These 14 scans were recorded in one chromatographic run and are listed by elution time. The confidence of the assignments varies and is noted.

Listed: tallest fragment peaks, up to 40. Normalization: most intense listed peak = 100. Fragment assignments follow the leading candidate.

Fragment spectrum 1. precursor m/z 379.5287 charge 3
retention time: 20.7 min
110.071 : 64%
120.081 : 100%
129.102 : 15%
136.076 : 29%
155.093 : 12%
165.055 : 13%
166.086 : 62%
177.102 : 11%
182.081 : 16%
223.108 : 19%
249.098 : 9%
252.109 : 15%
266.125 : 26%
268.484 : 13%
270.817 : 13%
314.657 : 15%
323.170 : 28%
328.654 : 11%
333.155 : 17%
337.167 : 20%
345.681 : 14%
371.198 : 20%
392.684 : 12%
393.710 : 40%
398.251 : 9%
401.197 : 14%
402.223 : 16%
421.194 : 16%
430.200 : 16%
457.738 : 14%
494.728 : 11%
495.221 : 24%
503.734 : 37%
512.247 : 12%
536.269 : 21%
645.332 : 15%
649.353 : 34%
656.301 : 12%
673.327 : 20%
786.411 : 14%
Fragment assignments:
y1: 166.086
y2: 223.108
y8 2+: 512.247
b3: 398.251
b5: 649.353
b6: 786.411
b6 2+: 393.710
b7 2+: 457.738
y3-H2O: 333.155
y8-NH3 2+: 503.734
HN internal: 252.109
HQ internal: 266.125
QRHN internal: 536.269
Imm-H: 110.071
Imm-F: 120.081
Sequences that fit: {"IQRHNHQGF": "very high, 99%"}
Error: +0.7 ppm; Taxon: Homo sapiens; Residues whose order the peaks leave open: Q2-R3, H4-N5

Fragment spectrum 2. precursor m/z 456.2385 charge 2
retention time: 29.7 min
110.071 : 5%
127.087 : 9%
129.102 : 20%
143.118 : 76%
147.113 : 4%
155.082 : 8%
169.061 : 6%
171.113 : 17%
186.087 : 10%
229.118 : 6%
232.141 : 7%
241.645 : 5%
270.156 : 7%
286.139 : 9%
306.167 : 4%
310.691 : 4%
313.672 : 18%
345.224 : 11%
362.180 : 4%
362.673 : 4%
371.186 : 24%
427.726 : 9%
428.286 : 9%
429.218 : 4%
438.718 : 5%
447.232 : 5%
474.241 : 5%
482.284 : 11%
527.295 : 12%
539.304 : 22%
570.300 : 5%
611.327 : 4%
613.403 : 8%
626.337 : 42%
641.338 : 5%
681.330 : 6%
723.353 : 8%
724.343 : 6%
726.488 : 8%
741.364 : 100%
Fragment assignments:
y2: 232.141
y3: 345.224
y4: 482.284
y4 2+: 241.645
y5: 539.304
y5 2+: 270.156
y6: 626.337
y6 2+: 313.672
y7: 741.364
y7 2+: 371.186
y8 2+: 427.726
b2: 171.113
b3: 286.139
y7-H2O: 723.353
y7-NH3: 724.343
y7-H2O 2+: 362.180
y7-NH3 2+: 362.673
a2: 143.118
parent-H2O 2+: 447.232
LD internal: 229.118
Imm-H: 110.071
Sequences that fit: {"GLDSGHIRG": "very high, 99%"}
Error: +0.4 ppm; Taxon: Homo sapiens; Residues whose order the peaks leave open: R8-G9

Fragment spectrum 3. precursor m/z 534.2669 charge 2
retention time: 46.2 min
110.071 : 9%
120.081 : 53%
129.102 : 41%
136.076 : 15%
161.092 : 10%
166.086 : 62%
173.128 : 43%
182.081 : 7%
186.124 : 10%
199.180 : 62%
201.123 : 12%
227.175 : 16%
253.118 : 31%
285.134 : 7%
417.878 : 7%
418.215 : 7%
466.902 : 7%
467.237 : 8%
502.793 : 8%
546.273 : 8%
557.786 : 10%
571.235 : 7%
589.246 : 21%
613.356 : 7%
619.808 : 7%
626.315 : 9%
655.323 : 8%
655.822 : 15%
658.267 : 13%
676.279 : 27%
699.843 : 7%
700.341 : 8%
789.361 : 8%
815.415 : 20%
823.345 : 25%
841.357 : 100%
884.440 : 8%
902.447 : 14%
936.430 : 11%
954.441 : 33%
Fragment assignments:
y1: 166.086
y2: 253.118
y7: 841.357
y8: 954.441
b2: 227.175
b5: 613.356
b7: 815.415
b8: 902.447
y7-H2O: 823.345
y8-H2O: 936.430
b8-H2O: 884.440
a2: 199.180
Imm-F: 120.081
Sequences that fit: {"IIKEESDSF": "very high, 99%"}
Error: +0.9 ppm; Taxon: Homo sapiens; Residues whose order the peaks leave open: K3-E5, S6-D7

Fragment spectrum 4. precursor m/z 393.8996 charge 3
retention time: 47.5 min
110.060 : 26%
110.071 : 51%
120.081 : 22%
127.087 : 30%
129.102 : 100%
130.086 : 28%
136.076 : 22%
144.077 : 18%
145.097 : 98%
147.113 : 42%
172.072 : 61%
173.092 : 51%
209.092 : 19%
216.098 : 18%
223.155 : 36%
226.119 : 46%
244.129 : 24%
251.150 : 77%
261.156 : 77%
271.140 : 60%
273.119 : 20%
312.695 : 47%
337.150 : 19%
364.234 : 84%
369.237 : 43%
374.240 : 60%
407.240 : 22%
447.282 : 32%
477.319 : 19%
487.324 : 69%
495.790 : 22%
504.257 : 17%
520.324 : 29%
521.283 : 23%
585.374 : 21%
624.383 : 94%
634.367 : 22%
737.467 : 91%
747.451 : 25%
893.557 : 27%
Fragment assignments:
y1: 147.113
y2: 261.156
y3: 374.240
y4: 487.324
y5: 624.383
y5 2+: 312.695
y6: 737.467
y6 2+: 369.237
y8: 893.557
y8 2+: 447.282
b2: 173.092
y1-H2O: 129.102
y1-NH3: 130.086
y2-NH3: 244.129
y9-NH3 2+: 495.790
a2: 145.097
NG-CO internal: 144.077
NG internal: 172.072
TN internal: 216.098
IH-CO internal: 223.155
IH internal: 251.150
NGV internal: 271.140
TNG internal: 273.119
IHI internal: 364.234
GVIH internal: 407.240
IHII internal: 477.319
Imm-H: 110.071
Sequences that fit: {"ATNGVIHIINK": "very high, 99%"}
Error: -0.2 ppm; Taxon: Homo sapiens; Residues whose order the peaks leave open: A1-T2, G4-V5

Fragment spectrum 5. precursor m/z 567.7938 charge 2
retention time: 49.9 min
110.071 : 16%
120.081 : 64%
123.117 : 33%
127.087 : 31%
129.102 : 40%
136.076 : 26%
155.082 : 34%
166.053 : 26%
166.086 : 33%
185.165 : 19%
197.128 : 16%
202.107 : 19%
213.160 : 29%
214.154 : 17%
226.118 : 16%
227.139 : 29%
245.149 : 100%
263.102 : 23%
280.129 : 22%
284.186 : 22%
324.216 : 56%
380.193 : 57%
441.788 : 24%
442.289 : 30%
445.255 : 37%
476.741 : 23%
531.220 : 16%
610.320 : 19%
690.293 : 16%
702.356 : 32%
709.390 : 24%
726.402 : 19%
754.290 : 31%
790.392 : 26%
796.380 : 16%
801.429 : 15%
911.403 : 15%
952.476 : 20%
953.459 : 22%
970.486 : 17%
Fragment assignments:
y1: 166.086
y2: 280.129
b6: 726.402
y2-NH3: 263.102
b5-NH3: 610.320
b6-NH3: 709.390
b8-NH3: 952.476
b8-NH3 2+: 476.741
a2: 214.154
Imm-F: 120.081
Sequences that fit: {"QIKQEVENF": "high, 90%"}
Error: +1.2 ppm; Taxon: Homo sapiens; Residues whose order the peaks leave open: Q1-V6

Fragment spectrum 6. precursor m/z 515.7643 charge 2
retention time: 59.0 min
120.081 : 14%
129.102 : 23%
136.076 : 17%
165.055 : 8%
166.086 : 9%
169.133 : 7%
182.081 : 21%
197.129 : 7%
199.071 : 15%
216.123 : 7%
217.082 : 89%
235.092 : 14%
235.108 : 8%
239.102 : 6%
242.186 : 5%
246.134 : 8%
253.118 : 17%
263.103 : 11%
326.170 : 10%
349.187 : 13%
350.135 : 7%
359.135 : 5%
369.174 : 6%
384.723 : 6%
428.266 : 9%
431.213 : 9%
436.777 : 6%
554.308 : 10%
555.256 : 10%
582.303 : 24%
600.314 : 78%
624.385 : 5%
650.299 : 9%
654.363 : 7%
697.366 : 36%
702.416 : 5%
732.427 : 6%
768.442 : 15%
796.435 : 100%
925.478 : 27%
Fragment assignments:
y2: 235.092
y4: 431.213
b2: 242.186
b3: 428.266
b5: 600.314
b6: 697.366
b6 2+: 349.187
b7: 796.435
b8: 925.478
y2-H2O: 217.082
b5-H2O: 582.303
a7: 768.442
PV-CO internal: 169.133
PV internal: 197.129
PVE internal: 326.170
WGD internal: 359.135
GDPV internal: 369.174
Sequences that fit: {"KLWGDPVES": "very high, 99%"}
Error: +0.9 ppm; Taxon: Homo sapiens; Residues whose order the peaks leave open: K1-L2, G4-D5

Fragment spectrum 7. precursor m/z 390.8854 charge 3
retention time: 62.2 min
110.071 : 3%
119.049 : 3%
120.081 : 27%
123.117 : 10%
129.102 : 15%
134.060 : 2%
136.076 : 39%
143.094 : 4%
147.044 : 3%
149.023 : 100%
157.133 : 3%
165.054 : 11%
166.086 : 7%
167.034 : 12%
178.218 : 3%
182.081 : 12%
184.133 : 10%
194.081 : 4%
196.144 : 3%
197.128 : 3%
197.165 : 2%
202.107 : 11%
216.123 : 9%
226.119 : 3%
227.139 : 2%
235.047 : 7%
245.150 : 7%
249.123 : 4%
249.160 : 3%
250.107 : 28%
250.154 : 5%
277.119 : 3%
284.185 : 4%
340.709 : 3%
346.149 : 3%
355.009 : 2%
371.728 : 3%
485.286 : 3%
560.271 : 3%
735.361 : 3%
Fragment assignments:
y1: 182.081
b6-NH3 2+: 371.728
Imm-F: 120.081
Imm-Y: 136.076
Sequences that fit: {"KIKLEFETY": "low, 60%"}

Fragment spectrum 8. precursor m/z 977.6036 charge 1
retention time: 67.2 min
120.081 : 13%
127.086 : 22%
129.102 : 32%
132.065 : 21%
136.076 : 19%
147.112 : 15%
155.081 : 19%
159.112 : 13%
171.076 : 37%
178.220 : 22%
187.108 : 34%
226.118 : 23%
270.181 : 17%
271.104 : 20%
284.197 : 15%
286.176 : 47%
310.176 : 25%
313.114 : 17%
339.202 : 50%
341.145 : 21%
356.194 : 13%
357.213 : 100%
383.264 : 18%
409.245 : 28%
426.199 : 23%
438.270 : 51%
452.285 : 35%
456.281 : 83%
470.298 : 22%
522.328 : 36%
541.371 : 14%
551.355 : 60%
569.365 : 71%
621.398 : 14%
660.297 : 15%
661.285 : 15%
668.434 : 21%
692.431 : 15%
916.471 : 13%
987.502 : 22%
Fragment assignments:
y1: 147.112
y2: 310.176
y3: 409.245
y4: 522.328
y5: 621.398
y6: 692.431
b2: 187.108
b3: 286.176
b4: 357.213
b5: 456.281
b6: 569.365
b7: 668.434
y1-H2O: 129.102
b4-H2O: 339.202
b5-H2O: 438.270
b6-H2O: 551.355
a2: 159.112
a6: 541.371
VVA internal: 270.181
AVL internal: 284.197
VAVL internal: 383.264
Imm-Y: 136.076
Sequences that fit: {"SVVAVLVYK": "very high, 99%"}
Error: +0.6 ppm; Taxon: Homo sapiens; Residues whose order the peaks leave open: S1-V2

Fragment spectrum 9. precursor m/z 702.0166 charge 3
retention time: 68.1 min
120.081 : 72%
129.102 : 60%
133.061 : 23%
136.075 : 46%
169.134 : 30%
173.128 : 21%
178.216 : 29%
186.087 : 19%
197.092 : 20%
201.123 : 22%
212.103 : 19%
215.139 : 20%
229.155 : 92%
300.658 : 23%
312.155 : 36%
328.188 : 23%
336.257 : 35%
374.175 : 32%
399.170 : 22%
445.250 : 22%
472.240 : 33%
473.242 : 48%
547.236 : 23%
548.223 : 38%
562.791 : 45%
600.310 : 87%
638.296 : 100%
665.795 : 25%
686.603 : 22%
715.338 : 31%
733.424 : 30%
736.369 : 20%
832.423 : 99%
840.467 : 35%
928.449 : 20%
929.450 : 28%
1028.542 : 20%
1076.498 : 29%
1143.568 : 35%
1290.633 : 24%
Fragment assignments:
y1: 133.061
y5: 600.310
y5 2+: 300.658
y6: 715.338
y9: 1076.498
b7: 832.423
b9: 1028.542
b10: 1143.568
b11: 1290.633
y8-H2O 2+: 472.240
PVD internal: 312.155
Imm-F: 120.081
Sequences that fit: {"KIEFEGQPVDFVDPNKQN": "high, 90%"}
Error: +0.3 ppm; Taxon: Homo sapiens; Residues whose order the peaks leave open: K1-Q7, P8-V9, P14-Q17

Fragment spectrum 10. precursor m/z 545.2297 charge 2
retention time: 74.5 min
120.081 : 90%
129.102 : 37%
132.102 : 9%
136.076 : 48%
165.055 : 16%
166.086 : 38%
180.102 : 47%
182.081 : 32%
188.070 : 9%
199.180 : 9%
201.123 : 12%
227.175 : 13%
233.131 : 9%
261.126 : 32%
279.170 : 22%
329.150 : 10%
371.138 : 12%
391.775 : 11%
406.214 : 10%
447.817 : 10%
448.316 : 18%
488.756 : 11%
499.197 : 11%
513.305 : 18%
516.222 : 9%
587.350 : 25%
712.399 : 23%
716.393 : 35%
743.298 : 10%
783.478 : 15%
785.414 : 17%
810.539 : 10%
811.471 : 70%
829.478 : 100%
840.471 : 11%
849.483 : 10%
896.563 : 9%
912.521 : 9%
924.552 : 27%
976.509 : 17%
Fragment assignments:
y1: 182.081
y2: 329.150
b5: 516.222
b3-NH3: 371.138
b5-NH3: 499.197
b7-H2O: 743.298
Imm-F: 120.081
Imm-Y: 136.076
Sequences that fit: {"QQMAGMNFY": "high, 90%"}
Error: +2.7 ppm; Taxon: Homo sapiens; Residues whose order the peaks leave open: Q1-G5, M6-N7

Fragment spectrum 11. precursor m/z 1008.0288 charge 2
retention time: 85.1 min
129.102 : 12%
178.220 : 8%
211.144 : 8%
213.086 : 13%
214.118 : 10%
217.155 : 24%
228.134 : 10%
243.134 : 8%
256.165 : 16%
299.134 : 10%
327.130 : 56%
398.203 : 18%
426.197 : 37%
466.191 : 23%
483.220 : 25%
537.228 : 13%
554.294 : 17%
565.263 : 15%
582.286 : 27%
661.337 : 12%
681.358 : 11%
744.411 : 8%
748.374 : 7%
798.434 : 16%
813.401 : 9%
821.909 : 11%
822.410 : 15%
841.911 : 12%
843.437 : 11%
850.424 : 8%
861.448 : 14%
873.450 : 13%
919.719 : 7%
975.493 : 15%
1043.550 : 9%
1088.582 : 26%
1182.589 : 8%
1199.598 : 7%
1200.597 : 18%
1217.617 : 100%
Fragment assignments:
y2: 217.155
y8: 798.434
b7: 661.337
b8: 748.374
b9: 861.448
b10: 975.493
b11: 1088.582
b12: 1217.617
b16 2+: 821.909
b17 2+: 850.424
b9-H2O: 843.437
b12-H2O: 1199.598
b12-NH3: 1200.597
b16-NH3 2+: 813.401
b17-NH3 2+: 841.911
PD internal: 213.086
NV internal: 214.118
LN internal: 228.134
LE internal: 243.134
VGV internal: 256.165
PDN internal: 327.130
PDNV internal: 426.197
PDNVG internal: 483.220
PDNVGV internal: 582.286
b16 2+ isotope: 822.410
Sequences that fit: {"SSGLKGMSLNLEPDNVGVVV": "high, 90%"}
Error: +1.3 ppm; Taxon: Homo sapiens; Residues whose order the peaks leave open: S1-M7, P13-V16

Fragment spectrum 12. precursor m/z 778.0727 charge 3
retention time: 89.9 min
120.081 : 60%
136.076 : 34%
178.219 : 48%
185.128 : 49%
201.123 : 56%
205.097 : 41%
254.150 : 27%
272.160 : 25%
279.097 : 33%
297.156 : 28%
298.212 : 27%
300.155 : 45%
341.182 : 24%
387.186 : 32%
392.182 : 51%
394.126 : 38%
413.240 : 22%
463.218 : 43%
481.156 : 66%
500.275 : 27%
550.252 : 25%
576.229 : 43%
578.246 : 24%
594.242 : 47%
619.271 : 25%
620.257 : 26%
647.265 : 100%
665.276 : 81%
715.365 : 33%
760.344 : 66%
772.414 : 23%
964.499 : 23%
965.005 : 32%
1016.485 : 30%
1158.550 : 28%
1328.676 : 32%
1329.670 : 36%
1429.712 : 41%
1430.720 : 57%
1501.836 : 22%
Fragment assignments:
y6: 760.344
y9: 1016.485
y11: 1158.550
y13: 1328.676
y14: 1429.712
y14 2+: 715.365
y19 2+: 964.499
b2: 205.097
b8-H2O: 772.414
ITG-H2O internal: 254.150
ITG internal: 272.160
Imm-F: 120.081
Imm-Y: 136.076
y19 2+ isotope: 965.005
y13 isotope: 1329.670
y14 isotope: 1430.720
Sequences that fit: {"FGISTGNLITGLAAGAKTYKMSM": "high, 90%"}
Error: -0.2 ppm; Taxon: Homo sapiens; Residues whose order the peaks leave open: F1-G2, I3-S4, T5-I9, G11-L12, G15-K17, T18-M23

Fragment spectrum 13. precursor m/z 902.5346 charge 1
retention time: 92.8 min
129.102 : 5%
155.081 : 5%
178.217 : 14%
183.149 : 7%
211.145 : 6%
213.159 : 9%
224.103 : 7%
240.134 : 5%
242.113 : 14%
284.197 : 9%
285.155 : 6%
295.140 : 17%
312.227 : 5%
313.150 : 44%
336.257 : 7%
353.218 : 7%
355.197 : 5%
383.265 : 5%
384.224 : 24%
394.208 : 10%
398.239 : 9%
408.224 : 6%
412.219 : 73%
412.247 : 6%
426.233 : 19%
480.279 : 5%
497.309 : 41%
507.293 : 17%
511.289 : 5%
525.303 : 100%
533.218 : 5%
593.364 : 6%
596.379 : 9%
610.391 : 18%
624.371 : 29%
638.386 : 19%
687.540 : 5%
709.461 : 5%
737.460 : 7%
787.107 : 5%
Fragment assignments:
b2: 211.145
b4: 355.197
b5: 426.233
b6: 525.303
b7: 638.386
b8: 737.460
b5-H2O: 408.224
b6-H2O: 507.293
a2: 183.149
a5: 398.239
a6: 497.309
a7: 610.391
a8: 709.461
PGS-H2O internal: 224.103
PGS internal: 242.113
AVL internal: 284.197
VLV internal: 312.227
PGSA internal: 313.150
AVLV internal: 383.265
PGSAV internal: 412.219
Sequences that fit: {"IPGSAVLVF": "very high, 99%"}
Error: +0.0 ppm; Taxon: Homo sapiens; Residues whose order the peaks leave open: I1-P2, G3-S4

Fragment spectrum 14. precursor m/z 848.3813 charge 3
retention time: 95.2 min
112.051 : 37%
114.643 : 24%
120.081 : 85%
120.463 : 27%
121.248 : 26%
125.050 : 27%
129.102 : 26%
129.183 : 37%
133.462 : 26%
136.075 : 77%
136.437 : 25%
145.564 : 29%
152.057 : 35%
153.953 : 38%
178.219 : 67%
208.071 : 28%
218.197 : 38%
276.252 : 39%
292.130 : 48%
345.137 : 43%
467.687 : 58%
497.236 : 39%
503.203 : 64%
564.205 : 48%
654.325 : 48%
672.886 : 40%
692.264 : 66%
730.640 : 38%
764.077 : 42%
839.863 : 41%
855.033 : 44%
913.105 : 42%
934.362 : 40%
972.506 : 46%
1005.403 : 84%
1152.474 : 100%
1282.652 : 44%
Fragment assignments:
b2 2+: 125.050
b5: 564.205
b6: 692.264
b8: 934.362
b8 2+: 467.687
b9: 1005.403
b9 2+: 503.203
b10: 1152.474
Imm-F: 120.081
Imm-Y: 136.075
Sequences that fit: {"(pyro)-QHDEAQQNAFYQVLNMPNLNAD": "high, 90%"}
Error: +1.5 ppm; Taxon: Staphylococcus aureus; Residues whose order the peaks leave open: Q1-H2, D3-A5, Q7-N8, Y11-D22

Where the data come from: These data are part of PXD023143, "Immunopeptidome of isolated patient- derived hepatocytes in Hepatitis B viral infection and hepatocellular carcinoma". Species sampled: Homo sapiens. The sample: extract: HLA-I bound peptides (immunoprecipitation). Which protease was used? None; the peptides were measured undigested. Instrument: Orbitrap Fusion Lumos (fragmentation by HCD).